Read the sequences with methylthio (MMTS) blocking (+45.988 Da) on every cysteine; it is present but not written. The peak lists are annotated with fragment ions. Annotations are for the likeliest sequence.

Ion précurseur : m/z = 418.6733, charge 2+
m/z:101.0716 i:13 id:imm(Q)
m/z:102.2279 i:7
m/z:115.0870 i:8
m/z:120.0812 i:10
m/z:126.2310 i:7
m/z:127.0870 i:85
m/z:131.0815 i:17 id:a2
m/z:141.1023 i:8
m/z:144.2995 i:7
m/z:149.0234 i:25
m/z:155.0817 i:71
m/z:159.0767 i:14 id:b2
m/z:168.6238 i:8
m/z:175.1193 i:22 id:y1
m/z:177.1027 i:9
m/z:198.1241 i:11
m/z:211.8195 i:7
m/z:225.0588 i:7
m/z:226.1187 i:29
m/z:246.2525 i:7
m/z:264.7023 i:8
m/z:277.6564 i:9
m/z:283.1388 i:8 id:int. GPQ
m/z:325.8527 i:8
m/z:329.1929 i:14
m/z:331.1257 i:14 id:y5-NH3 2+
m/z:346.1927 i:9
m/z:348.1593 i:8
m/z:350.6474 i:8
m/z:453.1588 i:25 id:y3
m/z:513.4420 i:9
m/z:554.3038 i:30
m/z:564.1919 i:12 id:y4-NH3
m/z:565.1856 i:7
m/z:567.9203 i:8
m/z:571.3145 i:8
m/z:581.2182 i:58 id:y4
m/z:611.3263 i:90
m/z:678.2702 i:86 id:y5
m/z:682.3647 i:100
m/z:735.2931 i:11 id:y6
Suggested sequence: TGPQCER, probability 0.99
Mods: only the fixed ones
Molecular formula: C31H53N11O12S2
Error: +0.5 ppm
Measured neutral mass: 835.332 Da
Cleavage: one end was not made by the enzyme

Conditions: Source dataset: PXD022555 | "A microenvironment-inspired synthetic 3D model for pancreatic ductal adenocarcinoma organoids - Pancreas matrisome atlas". organism=Mus musculus. Sample details: strain: C57BL/6; material: pancreas; health: normal; extract: extracellular matrix proteins. Proteins were digested with trypsin. The data come from Q Exactive HF-X.